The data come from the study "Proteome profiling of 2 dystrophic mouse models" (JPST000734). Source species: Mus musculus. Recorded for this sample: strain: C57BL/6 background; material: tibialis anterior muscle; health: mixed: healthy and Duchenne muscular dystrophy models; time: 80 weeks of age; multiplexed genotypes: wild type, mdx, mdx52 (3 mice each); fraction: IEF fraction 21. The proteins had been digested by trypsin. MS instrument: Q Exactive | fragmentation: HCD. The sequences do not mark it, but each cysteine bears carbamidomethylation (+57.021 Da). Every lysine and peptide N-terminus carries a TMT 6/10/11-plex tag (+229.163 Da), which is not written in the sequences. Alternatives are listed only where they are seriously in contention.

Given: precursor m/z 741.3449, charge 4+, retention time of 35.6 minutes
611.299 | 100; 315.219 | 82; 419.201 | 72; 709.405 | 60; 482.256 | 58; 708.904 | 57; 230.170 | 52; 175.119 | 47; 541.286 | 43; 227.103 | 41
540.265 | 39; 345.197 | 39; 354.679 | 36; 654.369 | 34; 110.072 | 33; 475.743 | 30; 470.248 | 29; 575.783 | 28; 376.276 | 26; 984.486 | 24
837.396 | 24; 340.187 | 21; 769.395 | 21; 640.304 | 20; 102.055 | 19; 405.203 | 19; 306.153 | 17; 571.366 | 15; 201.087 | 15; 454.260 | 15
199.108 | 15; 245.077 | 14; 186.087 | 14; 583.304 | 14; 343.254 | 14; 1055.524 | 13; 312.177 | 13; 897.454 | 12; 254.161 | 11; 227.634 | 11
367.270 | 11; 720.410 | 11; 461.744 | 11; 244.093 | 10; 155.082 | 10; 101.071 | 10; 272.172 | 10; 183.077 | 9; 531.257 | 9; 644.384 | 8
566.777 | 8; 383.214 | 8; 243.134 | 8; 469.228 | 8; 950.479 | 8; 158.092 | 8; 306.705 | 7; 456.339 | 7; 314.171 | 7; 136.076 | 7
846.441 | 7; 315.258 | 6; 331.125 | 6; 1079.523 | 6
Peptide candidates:
- DHEPELEAEAGQGADEASQDIASAHR (0.99)
Modified residues: only the fixed ones | Elemental formula: C118[13C]4H189N36[15N]O49 | Calculated monoisotopic mass: 2961.3539 Da | Backbone bonds with an ion: 19 of 25 | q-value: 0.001 | Taxon: Mus musculus | Observed mass: 2961.350 Da | Order not shown by the fragments: A10-E16
Peaks accounted for:
611.299 | 100 <b3>; 315.219 | 82 <none>; 419.201 | 72 <b5^2>; 709.405 | 60 <none>; 482.256 | 58 <b2>; 708.904 | 57 <none>; 230.170 | 52 <tag ion>; 175.119 | 47 <y1>; 541.286 | 43 <y5>; 227.103 | 41 <internal EP>
540.265 | 39 <b7^2>; 345.197 | 39 <b1>; 354.679 | 36 <b4^2>; 654.369 | 34 <y6>; 110.072 | 33 <Imm-H>; 475.743 | 30 <b6^2>; 470.248 | 29 <y4>; 575.783 | 28 <b8^2>; 376.276 | 26 <none>; 984.486 | 24 <y9>
837.396 | 24 <b5>; 340.187 | 21 <internal PEL>; 769.395 | 21 <y7>; 640.304 | 20 <b9^2>; 102.055 | 19 <Imm-E>; 405.203 | 19 <none>; 306.153 | 17 <b3^2>; 571.366 | 15 <none>; 201.087 | 15 <internal EA>; 454.260 | 15 <a2>
199.108 | 15 <internal EP-CO>; 245.077 | 14 <internal DE>; 186.087 | 14 <internal GQ>; 583.304 | 14 <a3>; 343.254 | 14 <none>; 1055.524 | 13 <y10>; 312.177 | 13 <y2>; 897.454 | 12 <y8>; 254.161 | 11 <none>; 227.634 | 11 <none>
367.270 | 11 <none>; 720.410 | 11 <none>; 461.744 | 11 <none>; 244.093 | 10 <internal QD>; 155.082 | 10 <none>; 101.071 | 10 <Imm-Q>; 272.172 | 10 <none>; 183.077 | 9 <internal EA-H2O>; 531.257 | 9 <b7-H2O^2>; 644.384 | 8 <none>
566.777 | 8 <b8-H2O^2>; 383.214 | 8 <y3>; 243.134 | 8 <internal EL>; 469.228 | 8 <internal EPEL>; 950.479 | 8 <b6>; 158.092 | 8 <y1-NH3>; 306.705 | 7 <none>; 456.339 | 7 <none>; 314.171 | 7 <internal LEA>; 136.076 | 7 <none>
846.441 | 7 <none>; 315.258 | 6 <none>; 331.125 | 6 <internal SQD>; 1079.523 | 6 <b7>